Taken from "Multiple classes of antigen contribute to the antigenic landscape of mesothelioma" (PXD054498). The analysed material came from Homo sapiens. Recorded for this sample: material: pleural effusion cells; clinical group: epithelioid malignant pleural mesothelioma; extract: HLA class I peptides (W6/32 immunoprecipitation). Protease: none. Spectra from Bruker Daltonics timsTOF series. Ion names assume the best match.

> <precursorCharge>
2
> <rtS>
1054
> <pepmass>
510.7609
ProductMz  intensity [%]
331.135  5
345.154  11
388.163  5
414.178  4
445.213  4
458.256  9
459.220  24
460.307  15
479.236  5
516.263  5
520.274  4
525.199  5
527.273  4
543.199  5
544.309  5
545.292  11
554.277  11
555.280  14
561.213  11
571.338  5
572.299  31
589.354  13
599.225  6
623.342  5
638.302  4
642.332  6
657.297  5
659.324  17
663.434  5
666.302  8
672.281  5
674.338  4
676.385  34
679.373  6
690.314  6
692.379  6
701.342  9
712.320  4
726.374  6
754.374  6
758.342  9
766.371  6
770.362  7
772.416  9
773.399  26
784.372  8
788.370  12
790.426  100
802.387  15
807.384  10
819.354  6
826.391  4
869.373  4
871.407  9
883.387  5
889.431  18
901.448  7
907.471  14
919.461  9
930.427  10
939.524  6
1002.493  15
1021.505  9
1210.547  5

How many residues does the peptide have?
It has 9 residues.

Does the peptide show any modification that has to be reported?
None to report.

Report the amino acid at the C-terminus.
L/I, that is, leucine or isoleucine.

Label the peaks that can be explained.
- 445.213: b8^2
- 458.256: internal SEKI
- 459.220: internal NSEK
- 460.307: y4
- 543.199: b5-H2O
- 561.213: b5
- 571.338: y5-H2O
- 589.354: y5
- 672.281: b6-NH3
- 676.385: y6
- 772.416: y7-H2O
- 773.399: y7-NH3
- 784.372: b7-H2O
- 790.426: y7
- 802.387: b7
- 871.407: b8-H2O
- 889.431: b8
- 901.448: y8-H2O
- 919.461: y8

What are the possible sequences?
TENSEKISL
Chance of being right: 99%

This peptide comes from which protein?
Tripeptidyl-peptidase 2 (TPP2, P29144), residues 559 to 567.